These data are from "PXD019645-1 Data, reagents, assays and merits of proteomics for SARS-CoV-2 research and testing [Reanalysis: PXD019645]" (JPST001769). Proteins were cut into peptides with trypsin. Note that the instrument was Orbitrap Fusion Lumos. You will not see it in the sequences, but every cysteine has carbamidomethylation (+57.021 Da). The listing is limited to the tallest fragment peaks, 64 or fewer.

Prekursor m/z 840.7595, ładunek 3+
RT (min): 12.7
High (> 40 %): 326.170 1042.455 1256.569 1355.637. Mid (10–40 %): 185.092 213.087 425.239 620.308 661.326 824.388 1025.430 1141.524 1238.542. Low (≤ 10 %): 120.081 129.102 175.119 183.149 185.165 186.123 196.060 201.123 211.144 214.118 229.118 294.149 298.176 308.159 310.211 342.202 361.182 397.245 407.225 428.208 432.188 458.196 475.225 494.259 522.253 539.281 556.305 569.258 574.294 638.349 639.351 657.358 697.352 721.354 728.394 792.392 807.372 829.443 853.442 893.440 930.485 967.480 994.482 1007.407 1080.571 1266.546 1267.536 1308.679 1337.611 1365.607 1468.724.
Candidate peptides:
* DLLNGVKPQDIDFATTATPTQM[+15.9949]K 0.90
Modified residues: oxidation on M22 | Elemental formula: C109H178N28O38S | Error: -0.4 ppm | Intensity explained: 14% | Cleavages seen: 10 of 22 | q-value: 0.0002 | Order taken from the database: D1-L2, N4-D10, I11-D12, F13-A14, P19-Q21, M22-K23
Peaks accounted for:
- y(2), 294.149
- y(5), 620.308
- y(6), 721.354
- y(6)^2, 361.182
- y(7), 792.392
- y(8), 893.440
- y(9), 994.482
- b(2), 229.118
- b(3), 342.202
- b(10), 1080.571
- b(12), 1308.679
- y(1)-H2O, 129.102
- y(5)-CH4SO, 556.305
- y(6)-CH4SO, 657.358
- y(7)-CH4SO, 728.394
- y(8)-CH4SO, 829.443
- y(9)-CH4SO, 930.485
- a(2), 201.123
- imm. F, 120.081